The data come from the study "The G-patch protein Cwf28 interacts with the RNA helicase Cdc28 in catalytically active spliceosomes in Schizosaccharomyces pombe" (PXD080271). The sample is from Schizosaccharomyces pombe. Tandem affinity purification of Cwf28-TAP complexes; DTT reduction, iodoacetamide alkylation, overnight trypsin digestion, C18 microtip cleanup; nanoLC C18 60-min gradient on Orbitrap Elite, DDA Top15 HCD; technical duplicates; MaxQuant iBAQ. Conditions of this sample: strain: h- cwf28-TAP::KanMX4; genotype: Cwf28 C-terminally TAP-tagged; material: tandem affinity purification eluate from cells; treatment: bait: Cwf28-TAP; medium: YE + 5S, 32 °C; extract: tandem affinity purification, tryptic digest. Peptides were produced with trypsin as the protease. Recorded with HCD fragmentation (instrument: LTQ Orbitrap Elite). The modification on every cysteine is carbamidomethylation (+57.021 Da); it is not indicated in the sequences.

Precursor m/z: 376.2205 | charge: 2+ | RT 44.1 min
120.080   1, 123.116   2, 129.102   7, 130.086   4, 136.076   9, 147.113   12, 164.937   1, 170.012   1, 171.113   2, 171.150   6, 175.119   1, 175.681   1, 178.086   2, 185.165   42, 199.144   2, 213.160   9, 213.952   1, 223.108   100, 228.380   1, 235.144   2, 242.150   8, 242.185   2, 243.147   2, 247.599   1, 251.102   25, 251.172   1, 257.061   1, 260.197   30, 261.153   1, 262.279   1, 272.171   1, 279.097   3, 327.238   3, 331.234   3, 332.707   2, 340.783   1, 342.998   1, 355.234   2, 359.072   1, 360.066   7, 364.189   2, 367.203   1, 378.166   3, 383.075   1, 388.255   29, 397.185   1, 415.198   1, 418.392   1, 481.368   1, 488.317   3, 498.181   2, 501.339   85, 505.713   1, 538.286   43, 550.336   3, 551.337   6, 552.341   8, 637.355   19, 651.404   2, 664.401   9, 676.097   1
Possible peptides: {"SYLGALK": 0.99}
PTMs: none
Precursor error: -1.5 ppm
Intensity explained: 63%
Cleavages seen: 6 of 6
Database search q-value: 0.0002
Source protein: Pre-mRNA-splicing factor spp42 (spp42, O14187)
Position in protein: 108-114
Neutral mass: 750.426 Da
Order not fixed by the main ion series: none
Annotation: 129.102 (y1-H2O), 130.086 (y1-NH3), 136.076 (imm Y), 147.113 (y1), 171.113 (internal-LG), 223.108 (a2), 242.150 (internal-LGA), 242.185 (y2-H2O), 251.102 (b2), 251.172 (y5^2), 260.197 (y2), 331.234 (y3), 332.707 (y6^2), 355.234 (internal-LGAL), 364.189 (b3), 388.255 (y4), 501.339 (y5), 664.401 (y6)